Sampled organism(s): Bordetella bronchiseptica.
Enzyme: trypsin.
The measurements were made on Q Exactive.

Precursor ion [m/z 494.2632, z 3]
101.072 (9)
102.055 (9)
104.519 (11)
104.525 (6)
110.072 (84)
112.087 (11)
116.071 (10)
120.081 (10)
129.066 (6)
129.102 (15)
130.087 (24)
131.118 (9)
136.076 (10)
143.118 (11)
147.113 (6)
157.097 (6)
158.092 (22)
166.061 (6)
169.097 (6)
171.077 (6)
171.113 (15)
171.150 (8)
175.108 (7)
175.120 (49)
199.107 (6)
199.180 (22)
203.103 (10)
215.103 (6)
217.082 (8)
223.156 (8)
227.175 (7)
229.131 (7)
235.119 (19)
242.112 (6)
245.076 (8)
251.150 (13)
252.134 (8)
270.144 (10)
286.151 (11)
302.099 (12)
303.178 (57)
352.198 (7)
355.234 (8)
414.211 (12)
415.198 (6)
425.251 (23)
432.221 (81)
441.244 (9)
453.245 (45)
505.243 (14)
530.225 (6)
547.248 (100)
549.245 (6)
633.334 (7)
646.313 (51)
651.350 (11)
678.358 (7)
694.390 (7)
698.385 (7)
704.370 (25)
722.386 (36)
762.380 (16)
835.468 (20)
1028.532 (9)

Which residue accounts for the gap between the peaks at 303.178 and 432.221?
Taking the difference yields 129.043, in agreement with glutamate (E), residue mass 129.043.

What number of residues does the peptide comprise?
14 residues long.

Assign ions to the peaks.
y1 +R: 175.120
y3 +GA: 303.178
y4 +E: 432.221
y5 +D: 547.248
y6 +V: 646.313
y10: 1028.532
b2 +TT: 203.103
b4 +IH: 453.245
b6 +PT: 651.350
b7 +A: 722.386
b8 +I: 835.468
y1-NH3: 158.092
y2-NH3: 229.131
y3-NH3: 286.151
y4-H2O: 414.211
y4-NH3: 415.198
y5-NH3: 530.225
b6-H2O: 633.334
b7-H2O: 704.370
a2: 175.108
a4: 425.251
a7: 694.390
int. GA-CO: 101.072
int. GA: 129.066
int. PT-CO: 171.113
int. PT: 199.107
int. VD: 215.103
int. DE-CO: 217.082
int. IH-CO: 223.156
int. HP: 235.119
int. DE: 245.076
int. IH: 251.150
int. PTA-H2O: 252.134
int. PTA: 270.144
int. DEG: 302.099
int. TIH: 352.198
imm. E: 102.055
imm. H: 110.072
imm. R-NH3: 112.087

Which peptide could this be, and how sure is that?
TTIHPTAIVDEGAR
Chance of being right: 0.99

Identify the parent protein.
Transferase hexapeptide repeat protein (L490_5012, A0ABR4RFW7), residues 2 to 15.